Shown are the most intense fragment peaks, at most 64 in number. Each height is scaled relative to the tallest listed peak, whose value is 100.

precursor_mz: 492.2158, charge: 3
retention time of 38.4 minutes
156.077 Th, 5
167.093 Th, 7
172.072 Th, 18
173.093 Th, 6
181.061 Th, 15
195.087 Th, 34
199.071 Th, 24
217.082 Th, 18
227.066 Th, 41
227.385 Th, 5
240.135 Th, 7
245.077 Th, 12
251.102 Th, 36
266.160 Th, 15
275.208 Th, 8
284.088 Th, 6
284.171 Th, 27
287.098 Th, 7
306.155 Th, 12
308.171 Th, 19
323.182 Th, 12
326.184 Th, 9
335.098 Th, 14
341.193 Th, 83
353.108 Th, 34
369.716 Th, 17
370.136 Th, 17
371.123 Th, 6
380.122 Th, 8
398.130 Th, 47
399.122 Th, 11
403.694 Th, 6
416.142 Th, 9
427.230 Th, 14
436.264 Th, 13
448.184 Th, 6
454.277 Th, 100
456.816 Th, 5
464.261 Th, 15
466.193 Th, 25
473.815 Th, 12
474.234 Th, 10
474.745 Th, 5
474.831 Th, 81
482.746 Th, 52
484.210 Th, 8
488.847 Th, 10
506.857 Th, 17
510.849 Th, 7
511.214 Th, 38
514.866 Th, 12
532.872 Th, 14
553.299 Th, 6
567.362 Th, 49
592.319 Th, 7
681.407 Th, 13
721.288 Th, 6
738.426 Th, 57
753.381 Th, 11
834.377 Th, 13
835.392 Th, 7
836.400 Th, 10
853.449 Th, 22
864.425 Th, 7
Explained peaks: a2 at 251.102, y6 at 753.381, y2 at 275.208, y7-H2O at 864.425, y4 at 553.299
Candidates, best first:
1. DYEANEAEYDKK, 90%
Precursor error: -0.3 ppm | Intensity explained: 5% | Backbone bonds with an ion: 3 of 11 | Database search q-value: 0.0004 | Taxon: Streptococcus pneumoniae | Stretches of unproven order: D1-E6, A7-E8, Y9-D10
Probably mixed in: EDGNILGHK [z=2] - b2 at 245.077, y2 at 284.171, y3 at 341.193, b4 at 416.142, y4 at 454.277, y5 at 567.362, y6 at 681.407, y7 at 738.426, y8 at 853.449

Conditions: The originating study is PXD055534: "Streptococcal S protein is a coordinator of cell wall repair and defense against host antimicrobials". Sample: Streptococcus pneumoniae D39. Recorded for this sample: strain: D39; material: cell lysate; medium: C+Y medium; time: exponential phase (OD600 0.2); extract: GFP-Trap pull-down. Digestion enzyme: trypsin. Source instrument: Orbitrap Exploris 480.